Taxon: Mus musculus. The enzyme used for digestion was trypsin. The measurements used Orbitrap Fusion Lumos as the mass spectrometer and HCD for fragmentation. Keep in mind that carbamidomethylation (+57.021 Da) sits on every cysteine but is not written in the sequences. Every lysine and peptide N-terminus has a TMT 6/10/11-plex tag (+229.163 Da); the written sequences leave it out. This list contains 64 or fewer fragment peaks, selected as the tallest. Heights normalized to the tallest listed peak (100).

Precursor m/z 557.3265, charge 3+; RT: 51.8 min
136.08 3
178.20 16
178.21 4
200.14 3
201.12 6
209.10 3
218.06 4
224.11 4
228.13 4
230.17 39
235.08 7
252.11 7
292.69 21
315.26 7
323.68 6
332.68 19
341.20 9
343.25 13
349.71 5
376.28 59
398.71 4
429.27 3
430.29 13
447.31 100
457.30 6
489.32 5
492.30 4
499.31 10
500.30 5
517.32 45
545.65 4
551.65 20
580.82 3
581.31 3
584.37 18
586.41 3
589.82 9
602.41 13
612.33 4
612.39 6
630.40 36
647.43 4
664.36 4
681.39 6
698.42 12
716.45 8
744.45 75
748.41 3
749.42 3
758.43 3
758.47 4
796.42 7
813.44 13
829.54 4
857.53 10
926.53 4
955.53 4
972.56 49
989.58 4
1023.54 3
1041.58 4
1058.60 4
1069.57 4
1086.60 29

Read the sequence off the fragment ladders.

Precursor m/z = 557.3265, charge = 3+, neutral mass = 1668.958 Da.

Beginning at water plus a proton (19.018), read the y ions from the C-terminus:
y1 376.28: +357.26 = K(+229.16)
y2 447.31: +71.03 = A
y3 584.37: +137.06 = H
y4 698.42: +114.05 = N
y5 813.44: +115.02 = D
y6 926.53: +113.09 = L/I
Last y ion to whole peptide (MH+): 743.43 = an unassigned stretch

Stepping through the b ions from the N-terminus, beginning from a proton (1.007):
b1 343.25: +342.24 = L/I with the terminal +229.16
b2 430.29: +87.04 = S
b3 517.32: +87.03 = S
b4 630.40: +113.08 = L/I
b5 744.45: +114.05 = N
b6 857.53: +113.08 = L/I
b7 972.56: +115.03 = D
b8 1086.60: +114.04 = N
From the final b ion to the whole peptide (MH+ minus water): 565.35 = an unassigned stretch

Match = LSSLNLDNHAK, mass (calc.) = 1668.956 Da. Caveat: nothing in these steps tells L from I.

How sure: high
Labelled peaks:
200.14 → internal-LN-CO
201.12 → internal-SL
209.10 → internal-HA
224.11 → internal-NH-CO
228.13 → internal-LN
230.17 → whole tag
252.11 → internal-NH
292.69 → y3++
315.26 → a1
341.20 → y4-NH3++
343.25 → b1
349.71 → y4++
376.28 → y1
398.71 → y5-NH3++
430.29 → b2
447.31 → y2
489.32 → a3
499.31 → b3-H2O
517.32 → b3
551.65 → parent-NH3+++
584.37 → y3
602.41 → a4
612.33 → b9++
612.39 → b4-H2O
630.40 → b4
664.36 → y10++
681.39 → y4-NH3
698.42 → y4
716.45 → a5
744.45 → b5
796.42 → y5-NH3
813.44 → y5
829.54 → a6
857.53 → b6
926.53 → y6
955.53 → b7-NH3
972.56 → b7
1023.54 → y7-NH3
1058.60 → a8
1069.57 → b8-NH3
1086.60 → b8